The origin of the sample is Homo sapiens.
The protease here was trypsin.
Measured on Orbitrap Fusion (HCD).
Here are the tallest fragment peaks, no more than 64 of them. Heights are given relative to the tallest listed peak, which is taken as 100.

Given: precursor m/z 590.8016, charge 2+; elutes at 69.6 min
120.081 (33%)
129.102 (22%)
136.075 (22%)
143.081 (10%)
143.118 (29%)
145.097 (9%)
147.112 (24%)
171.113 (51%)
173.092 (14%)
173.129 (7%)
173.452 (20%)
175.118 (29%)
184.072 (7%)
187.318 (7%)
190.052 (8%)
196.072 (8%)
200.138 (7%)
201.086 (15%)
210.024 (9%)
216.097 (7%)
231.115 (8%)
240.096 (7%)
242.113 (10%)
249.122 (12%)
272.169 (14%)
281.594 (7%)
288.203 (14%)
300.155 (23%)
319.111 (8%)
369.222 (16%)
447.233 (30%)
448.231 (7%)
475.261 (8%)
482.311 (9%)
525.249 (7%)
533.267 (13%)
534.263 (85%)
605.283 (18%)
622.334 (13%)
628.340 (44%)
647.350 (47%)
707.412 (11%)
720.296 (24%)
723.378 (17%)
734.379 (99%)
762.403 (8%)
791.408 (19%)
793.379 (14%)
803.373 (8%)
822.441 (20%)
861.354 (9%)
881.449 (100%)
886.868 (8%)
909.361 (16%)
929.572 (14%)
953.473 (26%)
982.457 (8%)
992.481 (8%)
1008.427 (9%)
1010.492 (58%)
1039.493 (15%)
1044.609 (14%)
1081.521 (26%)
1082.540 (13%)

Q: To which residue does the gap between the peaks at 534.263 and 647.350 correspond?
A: With a residue mass of 113.084, leucine or isoleucine (L/I) matches the gap of 113.087.

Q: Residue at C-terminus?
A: R, that is, arginine.

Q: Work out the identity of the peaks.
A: y1 +R (175.12), y4 +GSQ (447.23), y8 (881.45), y9 +E (1010.49), y10 +A (1081.52), b2 +VA (171.11), b3 +E (300.16), b5 +FS (534.26), b6 +L (647.35), b7 +S (734.38), b8 +G (791.41), y9-18 (992.48), a2 (143.12), int. AE-28 (173.09), int. AE (201.09), int. SQ (216.10), imm. F (120.08)

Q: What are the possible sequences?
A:
#1 VAEFSLSGSQR (confident)

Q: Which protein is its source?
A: Unhealthy ribosome biogenesis protein 2 homolog (URB2, Q14146), residues 107 to 117.

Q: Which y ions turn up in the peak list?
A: y1, y4, y8, y9 and y10.